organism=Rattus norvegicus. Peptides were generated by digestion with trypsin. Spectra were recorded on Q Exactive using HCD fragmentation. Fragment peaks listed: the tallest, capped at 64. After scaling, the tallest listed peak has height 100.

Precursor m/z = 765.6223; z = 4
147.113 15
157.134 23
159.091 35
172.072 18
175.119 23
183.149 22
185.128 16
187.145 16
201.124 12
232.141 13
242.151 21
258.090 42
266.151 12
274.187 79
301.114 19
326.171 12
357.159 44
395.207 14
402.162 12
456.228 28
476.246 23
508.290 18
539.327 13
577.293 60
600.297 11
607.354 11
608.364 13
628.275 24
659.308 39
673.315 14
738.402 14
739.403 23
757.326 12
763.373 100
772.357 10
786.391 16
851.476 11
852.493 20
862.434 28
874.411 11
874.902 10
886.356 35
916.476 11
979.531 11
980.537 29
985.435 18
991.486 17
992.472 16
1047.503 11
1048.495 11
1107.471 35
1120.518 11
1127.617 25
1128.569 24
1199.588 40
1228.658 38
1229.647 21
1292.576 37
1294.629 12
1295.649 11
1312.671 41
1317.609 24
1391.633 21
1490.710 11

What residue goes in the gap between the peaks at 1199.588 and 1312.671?
Peak-to-peak difference 113.083; matches leucine or isoleucine (L/I), residue mass 113.084.

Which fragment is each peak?
175.119 = y1 +R | 274.187 = y2 +V | 476.246 = y4 +SD | 577.293 = y5 +T | 763.373 = y6 +W | 862.434 = y7 +V | 991.486 = y8 +E | 1120.518 = y9 +E | 1292.576 = y11 +GD | 1391.633 = y12 +V | 1490.710 = y13 +V | 185.128 = b2 +AL | 1199.588 = b11 | 600.297 = b11²⁺ | 1312.671 = b12 +I | 1295.649 = b12-NH3 | 157.134 = a2 | 258.090 = int PC(cam) | 357.159 = int PC(cam)V | 456.228 = int PC(cam)VV | 628.275 = int PC(cam)VVGD | 159.091 = immonium W

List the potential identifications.
ALNDLKDQTEAIPC(cam)VVGDEEVWTSDVR [99%]
Probably co-isolated: NGETFQLMVLYGR (2+), giving 172.072 = b2 | 232.141 = y2 | 301.114 = b3 | 402.162 = b4 | 508.290 = y4 | 607.354 = y5 | 851.476 = y7